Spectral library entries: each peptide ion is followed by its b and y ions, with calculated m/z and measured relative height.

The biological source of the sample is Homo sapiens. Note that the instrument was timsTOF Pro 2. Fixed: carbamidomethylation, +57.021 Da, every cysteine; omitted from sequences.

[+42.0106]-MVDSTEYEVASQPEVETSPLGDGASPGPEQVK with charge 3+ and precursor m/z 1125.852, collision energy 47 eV
[676.35,999] y14²⁺, [388.15,973] b3, [1096.45,699] b9, [997.38,619] b8, [719.86,557] y15²⁺, [1539.76,513] y16, [1061.52,504] y21²⁺, [868.34,451] b7
[1167.49,442] b10, [841.44,433] y8, [657.36,424] y6, [770.39,398] y16²⁺, [475.19,389] b4, [576.23,380] b5, [1438.72,380] y15, [705.28,327] b6
[1141.55,283] y12, [754.41,265] y7, [997.49,265] y20²⁺, [1254.63,265] y13, [374.24,221] y3, [571.28,221] y12²⁺, [1084.53,186] y11, [1254.52,177] b11
[1336.14,177] y26²⁺, [1668.81,106] y17, [1351.69,97] y14

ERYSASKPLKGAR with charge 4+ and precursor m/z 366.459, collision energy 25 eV
[286.15,999] b2, [431.27,583] y4, [536.25,583] b4, [303.18,297] y3, [641.41,250] y6, [544.36,143] y5, [449.21,119] b3

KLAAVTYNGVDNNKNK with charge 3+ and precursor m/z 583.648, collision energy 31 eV
[584.38,999] b6, [483.33,855] b5, [501.75,815] y9²⁺, [918.50,815] b9, [459.76,618] b9²⁺, [633.81,579] y11²⁺, [747.44,565] b7, [444.73,552] y8²⁺
[1002.50,552] y9, [1266.61,447] y11, [732.36,394] y6, [384.26,368] b4, [1165.56,368] y10, [261.16,131] y2

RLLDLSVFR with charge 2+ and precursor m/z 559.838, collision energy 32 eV
[498.30,999] b4, [736.40,917] y6, [621.37,825] y5, [611.39,586] b5, [508.29,348] y4, [797.49,348] b7, [383.28,275] b3, [944.56,229] b8
[849.48,211] y7, [962.57,101] y8, [698.42,92] b6

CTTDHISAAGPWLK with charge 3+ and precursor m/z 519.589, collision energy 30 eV
[600.35,999] y5, [615.22,725] b5, [272.17,709] y4²⁺, [671.39,693] y6, [478.16,660] b4, [815.34,644] b7, [1014.43,483] b10, [543.33,387] y4
[262.09,226] b2, [829.46,210] y8, [742.42,193] y7, [1079.60,193] y10, [942.54,177] y9, [886.37,161] b8

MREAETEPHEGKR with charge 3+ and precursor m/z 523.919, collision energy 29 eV
[362.20,999] y6²⁺, [417.19,494] b3, [617.27,452] b5, [626.34,329] y5, [360.24,323] y3, [718.32,270] b6, [847.36,217] b7, [488.23,159] b4
[489.28,153] y4, [577.28,153] y10²⁺, [723.39,141] y6, [698.32,135] b12²⁺, [359.66,59] b6²⁺

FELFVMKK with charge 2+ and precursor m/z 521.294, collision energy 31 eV
[275.21,999] y2, [277.12,479] b2, [505.32,479] y4, [406.25,411] y3, [652.39,353] y5, [765.47,327] y6, [390.20,109] b3, [894.51,101] y7